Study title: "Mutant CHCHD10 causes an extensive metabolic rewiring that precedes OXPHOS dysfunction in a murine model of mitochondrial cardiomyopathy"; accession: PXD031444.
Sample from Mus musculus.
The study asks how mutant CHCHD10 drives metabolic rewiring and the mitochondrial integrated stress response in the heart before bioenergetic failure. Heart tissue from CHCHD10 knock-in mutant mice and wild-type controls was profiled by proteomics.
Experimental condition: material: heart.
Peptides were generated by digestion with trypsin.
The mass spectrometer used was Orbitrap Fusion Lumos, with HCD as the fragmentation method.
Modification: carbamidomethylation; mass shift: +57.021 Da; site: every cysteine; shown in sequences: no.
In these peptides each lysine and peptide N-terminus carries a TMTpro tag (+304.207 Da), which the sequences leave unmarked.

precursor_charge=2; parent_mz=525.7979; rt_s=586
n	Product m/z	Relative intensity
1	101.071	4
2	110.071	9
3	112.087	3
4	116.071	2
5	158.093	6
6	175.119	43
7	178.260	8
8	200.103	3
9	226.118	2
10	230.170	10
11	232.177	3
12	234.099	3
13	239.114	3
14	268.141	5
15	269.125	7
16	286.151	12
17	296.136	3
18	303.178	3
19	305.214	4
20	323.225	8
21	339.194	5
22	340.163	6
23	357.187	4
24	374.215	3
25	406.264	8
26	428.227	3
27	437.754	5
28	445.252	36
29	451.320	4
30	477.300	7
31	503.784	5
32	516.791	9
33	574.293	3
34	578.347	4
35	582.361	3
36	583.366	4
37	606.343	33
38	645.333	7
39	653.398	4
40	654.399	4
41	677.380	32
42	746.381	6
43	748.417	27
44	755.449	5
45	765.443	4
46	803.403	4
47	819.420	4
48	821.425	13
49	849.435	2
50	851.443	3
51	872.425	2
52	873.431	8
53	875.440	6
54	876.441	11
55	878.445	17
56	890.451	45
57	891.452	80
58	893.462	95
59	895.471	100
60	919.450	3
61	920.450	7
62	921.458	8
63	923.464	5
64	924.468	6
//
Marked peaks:
y1+ 175.119
y2+ 303.178
y3+ 374.215
y4+ 445.252
y5+ 574.293
y6+ 645.333
b1+ 406.264
b2+ 477.300
b3+ 606.343
b4+ 677.380
b5+ 748.417
y1-NH3+ 158.093
y2-NH3+ 286.151
y3-NH3+ 357.187
y4-NH3+ 428.227
a3+ 578.347
prec-H2O++ 516.791
Q immonium 101.071
R-NH3 immonium 112.087
whole tag 305.214
Assignment: TAEAAQR
Confidence: confident
Molecular formula: C37[13C]7H76N12[15N]2O15; Theoretical neutral mass: 1049.5790 Da; Explained intensity: 32%; Cleavages seen: 6 of 6; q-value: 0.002; Protein match: Acetyl-CoA acetyltransferase, mitochondrial (Acat1, Q8QZT1); Position in protein: 294-300; Observed mass: 1049.581 Da